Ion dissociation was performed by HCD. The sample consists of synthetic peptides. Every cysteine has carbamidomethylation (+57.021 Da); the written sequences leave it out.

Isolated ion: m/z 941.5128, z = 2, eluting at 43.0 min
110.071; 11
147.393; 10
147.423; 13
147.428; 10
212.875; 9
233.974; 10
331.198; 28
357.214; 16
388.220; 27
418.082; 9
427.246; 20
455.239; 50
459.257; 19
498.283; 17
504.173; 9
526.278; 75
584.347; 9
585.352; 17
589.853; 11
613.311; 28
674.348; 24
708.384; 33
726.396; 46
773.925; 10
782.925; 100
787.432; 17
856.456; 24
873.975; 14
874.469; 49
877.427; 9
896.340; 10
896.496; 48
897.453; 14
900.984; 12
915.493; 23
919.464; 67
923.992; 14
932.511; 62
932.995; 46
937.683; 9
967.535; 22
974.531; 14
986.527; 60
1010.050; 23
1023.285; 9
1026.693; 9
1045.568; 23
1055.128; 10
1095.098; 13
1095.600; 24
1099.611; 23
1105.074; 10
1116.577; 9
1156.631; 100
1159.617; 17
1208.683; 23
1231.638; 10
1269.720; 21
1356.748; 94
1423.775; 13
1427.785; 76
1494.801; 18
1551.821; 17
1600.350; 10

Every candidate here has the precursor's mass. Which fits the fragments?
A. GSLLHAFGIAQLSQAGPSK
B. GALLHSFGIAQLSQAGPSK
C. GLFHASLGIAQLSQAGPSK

Select C (GLFHASLGIAQLSQAGPSK). The matched b and y ions number 17 for A, 17 for B and 25 for C.

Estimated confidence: 99%
Fragment annotation:
  110.071 imm H
  331.198 y3
  388.220 y4
  427.246 a4
  455.239 b4
  459.257 y5
  498.283 a5
  526.278 b5
  613.311 b6
  674.348 y7
  708.384 b7-H2O
  726.396 b7
  773.925 y16-H2O++
  782.925 y16++
  787.432 y8
  856.456 y17++
  896.496 b9
  915.493 y9
  932.511 parent-H2O++
  932.995 parent-NH3++
  967.535 b10
  986.527 y10
  1095.600 b11
  1099.611 y11
  1156.631 y12
  1208.683 b12
  1269.720 y13
  1356.748 y14
  1423.775 b14
  1427.785 y15
  1494.801 b15
  1551.821 b16